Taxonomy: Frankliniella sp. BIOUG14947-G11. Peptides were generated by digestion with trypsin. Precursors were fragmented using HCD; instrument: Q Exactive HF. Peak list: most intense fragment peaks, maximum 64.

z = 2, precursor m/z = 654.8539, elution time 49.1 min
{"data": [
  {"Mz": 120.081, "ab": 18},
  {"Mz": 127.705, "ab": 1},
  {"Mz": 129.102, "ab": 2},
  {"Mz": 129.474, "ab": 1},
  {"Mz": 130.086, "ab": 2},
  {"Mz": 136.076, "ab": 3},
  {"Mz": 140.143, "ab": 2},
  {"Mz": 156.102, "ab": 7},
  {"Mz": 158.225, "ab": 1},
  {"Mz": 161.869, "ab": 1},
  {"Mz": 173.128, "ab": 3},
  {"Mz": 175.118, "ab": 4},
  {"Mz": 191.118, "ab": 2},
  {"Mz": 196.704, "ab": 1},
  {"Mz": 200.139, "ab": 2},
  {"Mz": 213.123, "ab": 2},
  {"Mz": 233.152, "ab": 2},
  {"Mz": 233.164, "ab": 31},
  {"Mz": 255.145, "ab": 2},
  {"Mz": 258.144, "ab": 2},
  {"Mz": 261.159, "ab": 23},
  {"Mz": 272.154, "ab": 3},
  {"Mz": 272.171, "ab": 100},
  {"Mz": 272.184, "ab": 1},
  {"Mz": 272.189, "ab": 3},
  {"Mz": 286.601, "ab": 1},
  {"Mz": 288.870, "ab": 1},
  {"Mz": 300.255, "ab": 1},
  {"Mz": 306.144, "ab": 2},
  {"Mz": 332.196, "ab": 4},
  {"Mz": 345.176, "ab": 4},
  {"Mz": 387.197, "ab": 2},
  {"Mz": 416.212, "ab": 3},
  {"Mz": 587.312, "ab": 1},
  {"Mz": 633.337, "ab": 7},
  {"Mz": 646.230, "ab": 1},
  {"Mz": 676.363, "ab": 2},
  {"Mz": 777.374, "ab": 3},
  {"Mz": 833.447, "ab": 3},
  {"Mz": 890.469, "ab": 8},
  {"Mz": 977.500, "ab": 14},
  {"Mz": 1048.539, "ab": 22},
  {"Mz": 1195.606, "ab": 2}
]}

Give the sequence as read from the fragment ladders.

Taking the precursor at m/z 654.8539 with its charge of 2+, we get a neutral mass of 1307.693 Da.

Reading the y ions from the C-terminus, with water plus a proton (19.018) as the start:
y1 175.118: +156.100 = R
y2 272.171: +97.053 = P
y3 387.197: +115.026 = D
y5 633.337: +246.140 = a gap, perhaps F + V
y? 833.447: +200.110 = a gap, perhaps L/I + S, or T + V
y? 890.469: +57.022 = G
y? 977.500: +87.031 = S
y? 1048.539: +71.039 = A
y? 1195.606: +147.067 = F
Interval from the last y ion to the full peptide (MH+): 113.09 = L/I

Take a proton (1.007) as the start and read the b series from the N-terminus:
b2 261.159: +260.152 = a gap, perhaps F + L/I
b3 332.196: +71.037 = A
b? 676.363: +344.167 = a stretch that the mass alone does not identify

Together the steps give LFASG[gap 200.110][gap 246.140]DPR, with each open stretch written as its mass. L stands for leucine or isoleucine, which have the same mass.

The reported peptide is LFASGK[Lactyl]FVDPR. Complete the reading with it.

200.110: K[Lactyl], 200.116 by calculation
246.140: FV, 246.137 by calculation
Its calculated mass is 1307.687 Da, and the precursor gives 1307.693.

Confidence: 90%
Fragment assignments:
120.081	immonium F
175.118	y1
233.164	a2
255.145	y2-NH3
258.144	internal GK[Lactyl]
261.159	b2
272.171	y2
306.144	internal FAS
332.196	b3
345.176	internal SGK[Lactyl]
387.197	y3
416.212	internal ASGK[Lactyl]
633.337	y5
676.363	b6
833.447	y6
890.469	y7
977.500	y8
1048.539	y9
1195.606	y10